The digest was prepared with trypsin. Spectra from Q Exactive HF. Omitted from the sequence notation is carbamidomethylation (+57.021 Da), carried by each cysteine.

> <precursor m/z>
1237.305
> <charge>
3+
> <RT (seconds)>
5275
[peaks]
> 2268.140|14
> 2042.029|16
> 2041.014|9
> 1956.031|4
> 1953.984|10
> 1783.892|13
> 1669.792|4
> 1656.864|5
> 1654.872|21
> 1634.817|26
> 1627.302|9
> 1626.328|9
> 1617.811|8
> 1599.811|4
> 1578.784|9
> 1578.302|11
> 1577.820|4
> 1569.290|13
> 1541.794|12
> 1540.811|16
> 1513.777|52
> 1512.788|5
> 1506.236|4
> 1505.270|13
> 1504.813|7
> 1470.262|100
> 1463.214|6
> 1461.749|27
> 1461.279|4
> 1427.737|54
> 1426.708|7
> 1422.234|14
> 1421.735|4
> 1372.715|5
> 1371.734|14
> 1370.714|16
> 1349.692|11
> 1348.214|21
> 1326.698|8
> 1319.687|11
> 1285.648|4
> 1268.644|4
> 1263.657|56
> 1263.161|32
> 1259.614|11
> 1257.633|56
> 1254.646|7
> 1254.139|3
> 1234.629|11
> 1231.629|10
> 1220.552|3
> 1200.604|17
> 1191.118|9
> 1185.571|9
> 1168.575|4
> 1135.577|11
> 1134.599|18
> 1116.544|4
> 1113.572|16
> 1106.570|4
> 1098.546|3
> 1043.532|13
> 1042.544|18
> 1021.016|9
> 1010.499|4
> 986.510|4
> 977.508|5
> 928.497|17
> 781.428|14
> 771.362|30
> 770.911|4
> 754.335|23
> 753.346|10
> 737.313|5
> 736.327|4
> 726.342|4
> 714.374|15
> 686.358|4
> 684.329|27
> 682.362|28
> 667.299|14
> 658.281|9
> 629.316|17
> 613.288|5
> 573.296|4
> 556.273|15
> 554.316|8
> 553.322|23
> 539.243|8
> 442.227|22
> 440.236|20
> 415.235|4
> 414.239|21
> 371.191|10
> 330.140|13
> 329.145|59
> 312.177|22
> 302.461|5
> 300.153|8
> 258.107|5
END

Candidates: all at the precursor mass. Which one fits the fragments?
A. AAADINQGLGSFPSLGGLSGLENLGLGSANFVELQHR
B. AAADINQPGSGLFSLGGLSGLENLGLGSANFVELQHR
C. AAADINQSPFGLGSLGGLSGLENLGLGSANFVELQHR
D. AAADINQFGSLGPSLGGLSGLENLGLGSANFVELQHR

AAADINQSPFGLGSLGGLSGLENLGLGSANFVELQHR, choice C. Matched b and y ions by option: 33 for A, 33 for B, 40 for C and 33 for D.

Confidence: very strong
Interpreted peaks: y29++ 1470.262; b4 329.145; y11 1257.633; y25++ isotope 1263.657; y13 1427.737; y30++ 1513.777; y25++ 1263.161; b8 771.362; y5 682.362; y29-NH3++ 1461.749; b7 684.329; y32++ 1634.817; b8-NH3 754.335; y4 553.322; b5 442.227; y2 312.177; y27++ 1348.214; y15 1654.872; y3 440.236; y22++ 1134.599; y8 1042.544; y7 928.497; y11++ 629.316; y10 1200.604; y14 1540.811; y9 1113.572; y12 1370.714; y19 isotope 2042.029; y13++ 714.374; b6 556.273; y22 2268.140; b7-NH3 667.299; y6 781.428; y31-NH3++ 1569.290; y30-NH3++ 1505.270; internal-NQS 330.140; y16 1783.892; y24++ 1234.629; y26++ 1319.687; y18 1953.984; b8-H2O 753.346; internal-ELQ 371.191; precursor-NH3+++ 1231.629; y19++ 1021.016; y19 2041.014; b12 1185.571; y32-NH3++ 1626.328; y23++ 1191.118; b6-NH3 539.243; internal-ADI 300.153; y25-NH3++ 1254.646; y30-H2O++ 1504.813; internal-AAD 258.107; y18++ 977.508; b12-NH3 1168.575; internal-PFGL 415.235; y29-H2O++ 1461.279; y31++ 1577.820; y28++ 1421.735; y14++ 770.911; y25-H2O++ 1254.139